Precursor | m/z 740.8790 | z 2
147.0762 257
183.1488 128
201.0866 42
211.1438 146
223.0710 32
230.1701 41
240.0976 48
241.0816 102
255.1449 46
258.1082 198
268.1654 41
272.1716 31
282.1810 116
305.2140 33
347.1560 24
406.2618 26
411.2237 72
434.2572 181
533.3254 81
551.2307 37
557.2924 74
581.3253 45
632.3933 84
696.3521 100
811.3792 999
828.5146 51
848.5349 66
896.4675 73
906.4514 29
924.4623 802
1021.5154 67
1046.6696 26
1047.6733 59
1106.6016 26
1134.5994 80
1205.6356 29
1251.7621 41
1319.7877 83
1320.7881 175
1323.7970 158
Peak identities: 811.3792 b4, 924.4623 b5, 147.0762 y1, 258.1082 y2-H2O, 434.2572 b1, 211.1438 internal LP, 183.1488 internal LP-CO, 282.1810 internal PLA, 696.3521 b3, 1134.5994 b7, 557.2924 y5, 896.4675 a5, 411.2237 internal PLAE, 1021.5154 b6, 581.3253 b2, 201.0866 internal AE, 305.2140 intact tag, 906.4514 b5-H2O, 1205.6356 b8, 406.2618 a1, 1106.6016 a7, 347.1560 y3
Assignment: (tmtpro)-EFDDLPLAEQ (prob. 0.99)
Modified residues: a TMTpro tag on the N-terminus
Chemical formula: C60[13C]7H102N12[15N]2O23
Bond coverage: 9 of 9
Observed mass: 1479.743 Da
Residues whose order the peaks leave open: none

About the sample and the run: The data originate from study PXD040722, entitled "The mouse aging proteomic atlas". The sample analysed here came from Mus musculus. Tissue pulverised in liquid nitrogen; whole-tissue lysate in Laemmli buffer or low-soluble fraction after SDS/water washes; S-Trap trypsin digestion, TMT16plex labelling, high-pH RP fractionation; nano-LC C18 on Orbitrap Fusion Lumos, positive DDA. Protease for the digest: trypsin. Mass spectrometer: Orbitrap Fusion Lumos.